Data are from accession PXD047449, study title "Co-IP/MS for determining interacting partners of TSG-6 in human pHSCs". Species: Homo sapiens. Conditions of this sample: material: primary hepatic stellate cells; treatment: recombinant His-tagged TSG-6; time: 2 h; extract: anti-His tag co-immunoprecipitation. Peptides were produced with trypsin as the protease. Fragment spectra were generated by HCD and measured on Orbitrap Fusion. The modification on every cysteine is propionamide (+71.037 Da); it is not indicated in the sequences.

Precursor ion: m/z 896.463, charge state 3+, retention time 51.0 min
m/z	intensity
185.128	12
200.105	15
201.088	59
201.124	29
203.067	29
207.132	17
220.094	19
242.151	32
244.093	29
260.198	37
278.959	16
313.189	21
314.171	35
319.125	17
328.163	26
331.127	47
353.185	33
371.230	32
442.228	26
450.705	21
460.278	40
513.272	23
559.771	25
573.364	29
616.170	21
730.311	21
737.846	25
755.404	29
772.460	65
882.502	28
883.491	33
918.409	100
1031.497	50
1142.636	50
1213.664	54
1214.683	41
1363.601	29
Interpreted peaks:
260.198 → y2
460.278 → y4
573.364 → y5
772.460 → y7
1142.636 → y10
918.409 → b8
1031.497 → b9
559.771 → b10(2+)
737.846 → b13(2+)
371.230 → y3-H2O
882.502 → y8-H2O
883.491 → y8-NH3
450.705 → b8-H2O(2+)
185.128 → internal IA
200.105 → internal QA
201.088 → internal AE
201.124 → internal LS
203.067 → internal DS
242.151 → internal QI
244.093 → internal DQ
313.189 → internal QIA
314.171 → internal IAE
328.163 → internal QAQ
331.127 → internal SDQ
Hits:
1) K[Lactyl]LEGDSTDLSDQIAELQAQIAELK, unlikely, 35%